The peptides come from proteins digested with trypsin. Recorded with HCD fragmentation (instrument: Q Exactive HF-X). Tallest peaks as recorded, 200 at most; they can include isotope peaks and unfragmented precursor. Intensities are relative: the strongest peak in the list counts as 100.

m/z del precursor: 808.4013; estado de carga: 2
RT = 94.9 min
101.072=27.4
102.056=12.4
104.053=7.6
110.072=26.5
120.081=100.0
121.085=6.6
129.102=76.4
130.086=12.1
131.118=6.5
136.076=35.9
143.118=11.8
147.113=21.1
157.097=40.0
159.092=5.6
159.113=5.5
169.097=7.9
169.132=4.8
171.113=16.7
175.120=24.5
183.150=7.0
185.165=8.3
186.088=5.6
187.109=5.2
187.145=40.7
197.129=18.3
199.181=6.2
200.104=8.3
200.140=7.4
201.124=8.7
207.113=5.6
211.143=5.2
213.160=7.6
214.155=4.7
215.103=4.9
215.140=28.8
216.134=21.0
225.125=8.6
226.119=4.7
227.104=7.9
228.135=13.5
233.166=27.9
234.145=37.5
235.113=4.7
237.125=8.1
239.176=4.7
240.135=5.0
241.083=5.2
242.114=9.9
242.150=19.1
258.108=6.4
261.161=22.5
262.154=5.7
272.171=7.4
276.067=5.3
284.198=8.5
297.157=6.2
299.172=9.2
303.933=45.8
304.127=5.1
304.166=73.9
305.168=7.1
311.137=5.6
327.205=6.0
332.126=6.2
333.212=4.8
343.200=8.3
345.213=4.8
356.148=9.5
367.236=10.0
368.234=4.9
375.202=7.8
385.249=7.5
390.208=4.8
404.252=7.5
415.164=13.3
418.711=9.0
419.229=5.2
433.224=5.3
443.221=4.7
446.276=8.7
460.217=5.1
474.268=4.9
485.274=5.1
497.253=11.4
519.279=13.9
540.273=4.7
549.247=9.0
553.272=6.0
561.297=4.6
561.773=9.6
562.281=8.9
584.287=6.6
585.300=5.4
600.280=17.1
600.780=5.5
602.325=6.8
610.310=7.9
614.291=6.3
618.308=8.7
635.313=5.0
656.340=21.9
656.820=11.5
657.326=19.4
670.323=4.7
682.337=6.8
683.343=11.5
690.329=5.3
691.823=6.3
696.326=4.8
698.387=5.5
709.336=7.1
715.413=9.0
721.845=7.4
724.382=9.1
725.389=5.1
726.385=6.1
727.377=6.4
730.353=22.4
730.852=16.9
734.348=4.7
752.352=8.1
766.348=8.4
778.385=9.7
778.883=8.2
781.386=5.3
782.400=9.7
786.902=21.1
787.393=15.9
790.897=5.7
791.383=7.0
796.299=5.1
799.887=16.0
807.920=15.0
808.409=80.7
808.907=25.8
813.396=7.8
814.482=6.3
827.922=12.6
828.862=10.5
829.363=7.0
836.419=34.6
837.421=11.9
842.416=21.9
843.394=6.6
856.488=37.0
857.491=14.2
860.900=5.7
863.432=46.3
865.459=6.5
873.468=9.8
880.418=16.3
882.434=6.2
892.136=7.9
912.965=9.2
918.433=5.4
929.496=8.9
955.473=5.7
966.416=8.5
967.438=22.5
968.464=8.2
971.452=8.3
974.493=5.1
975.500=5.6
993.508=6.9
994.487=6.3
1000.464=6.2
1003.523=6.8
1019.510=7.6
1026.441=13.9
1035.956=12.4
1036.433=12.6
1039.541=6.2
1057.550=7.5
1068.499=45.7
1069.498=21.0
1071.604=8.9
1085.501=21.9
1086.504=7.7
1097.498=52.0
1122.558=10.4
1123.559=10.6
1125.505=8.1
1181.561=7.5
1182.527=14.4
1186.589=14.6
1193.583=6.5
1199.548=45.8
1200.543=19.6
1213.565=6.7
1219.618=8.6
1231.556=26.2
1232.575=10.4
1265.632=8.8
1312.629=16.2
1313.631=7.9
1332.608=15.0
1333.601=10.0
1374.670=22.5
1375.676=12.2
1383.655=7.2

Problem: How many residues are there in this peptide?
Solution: Peptide length = 13 residues.

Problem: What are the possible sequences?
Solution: [Carbamyl]-LFINNEWHDAVSK
Confidence in the match: 90%

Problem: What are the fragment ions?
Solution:
147.113	y1+
234.145	y2+
333.212	y3+
404.252	y4+
519.279	y5+
656.340	y6+
842.416	y7+
971.452	y8+
1085.501	y9+
1199.548	y10+
600.280	y10++
1312.629	y11+
656.820	y11++
730.353	y12++
157.097	b1+
304.166	b2+
691.823	b11++
130.086	y1-NH3+
216.134	y2-H2O+
1182.527	y10-NH3+
721.845	y12-NH3++
129.102	a1+
799.887	prec-NH3++
375.202	int(FIN)
102.056	imm E
110.072	imm H
120.081	imm F
159.092	imm W
121.085	imm F isotope
305.168	b2+ isotope
600.780	y10++ isotope
730.852	y12++ isotope
1086.504	y9+ isotope
1200.543	y10+ isotope
1313.631	y11+ isotope

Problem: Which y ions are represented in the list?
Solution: y1, y2, y3, y4, y5, y6, y7, y8, y9, y10, y11 and y12.